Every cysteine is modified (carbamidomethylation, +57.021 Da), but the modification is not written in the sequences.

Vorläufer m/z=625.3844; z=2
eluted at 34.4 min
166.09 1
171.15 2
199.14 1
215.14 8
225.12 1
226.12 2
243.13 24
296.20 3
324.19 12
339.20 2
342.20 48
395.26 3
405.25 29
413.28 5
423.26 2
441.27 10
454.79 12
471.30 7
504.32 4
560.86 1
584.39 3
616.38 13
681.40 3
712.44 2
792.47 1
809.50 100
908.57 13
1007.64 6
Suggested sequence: ELVVPQLPARK
Confidence in the match: 0.99
Modifications: none
Elemental formula: C57H100N16O15
Calculated monoisotopic mass: 1248.7554 Da
Error: -0.9 ppm
Measured neutral mass: 1248.754 Da
Peak labels:
ion	m/z
internal-VV-CO	171.15
internal-VV	199.14
a2	215.14
b2-H2O	225.12
internal-PQ	226.12
b2	243.13
internal-VVP	296.20
b3-H2O	324.19
internal-PQL	339.20
b3	342.20
y7++	405.25
a4	413.28
b4-H2O	423.26
b4	441.27
y8++	454.79
y4	471.30
y9++	504.32
y10++	560.86
y5	584.39
prec-H2O++	616.38
y6	712.44
y7-NH3	792.47
y7	809.50
y8	908.57
y9	1007.64

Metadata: Experimental condition: run type: standard. Fragmented by HCD. The peptides are synthetic standards.